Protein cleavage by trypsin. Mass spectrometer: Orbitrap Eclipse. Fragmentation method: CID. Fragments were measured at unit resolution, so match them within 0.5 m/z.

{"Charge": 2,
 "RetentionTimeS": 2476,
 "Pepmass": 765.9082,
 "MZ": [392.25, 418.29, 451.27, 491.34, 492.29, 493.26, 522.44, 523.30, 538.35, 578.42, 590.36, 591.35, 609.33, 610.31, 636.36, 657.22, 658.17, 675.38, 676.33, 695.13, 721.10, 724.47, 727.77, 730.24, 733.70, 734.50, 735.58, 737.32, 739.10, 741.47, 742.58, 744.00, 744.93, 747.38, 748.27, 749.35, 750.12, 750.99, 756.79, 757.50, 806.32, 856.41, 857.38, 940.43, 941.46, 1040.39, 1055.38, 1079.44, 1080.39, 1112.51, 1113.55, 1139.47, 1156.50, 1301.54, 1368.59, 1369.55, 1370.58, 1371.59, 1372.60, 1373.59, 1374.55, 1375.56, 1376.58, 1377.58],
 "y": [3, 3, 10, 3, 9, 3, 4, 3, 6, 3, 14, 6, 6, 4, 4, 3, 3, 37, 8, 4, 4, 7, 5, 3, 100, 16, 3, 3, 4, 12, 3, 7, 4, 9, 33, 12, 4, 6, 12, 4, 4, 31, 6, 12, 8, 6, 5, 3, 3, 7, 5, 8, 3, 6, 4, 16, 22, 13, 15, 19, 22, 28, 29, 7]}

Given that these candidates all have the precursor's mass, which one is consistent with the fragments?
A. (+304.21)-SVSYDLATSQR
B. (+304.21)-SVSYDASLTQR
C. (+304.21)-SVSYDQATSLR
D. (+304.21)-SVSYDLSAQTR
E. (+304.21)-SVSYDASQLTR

Candidate C. A count of matched b and y ions gives 8 for A, 8 for B, 10 for C, 8 for D and 8 for E.

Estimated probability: 0.99
Peak identities: {"392.25": "b1", "491.34": "b2", "578.42": "b3", "675.38": "y6", "676.33": "y6 13C", "741.47": "b4", "742.58": "b4 13C", "756.79": "precursor-H2O++", "856.41": "b5", "857.38": "b5 13C", "1040.39": "y9", "1055.38": "b7", "1156.50": "b8"}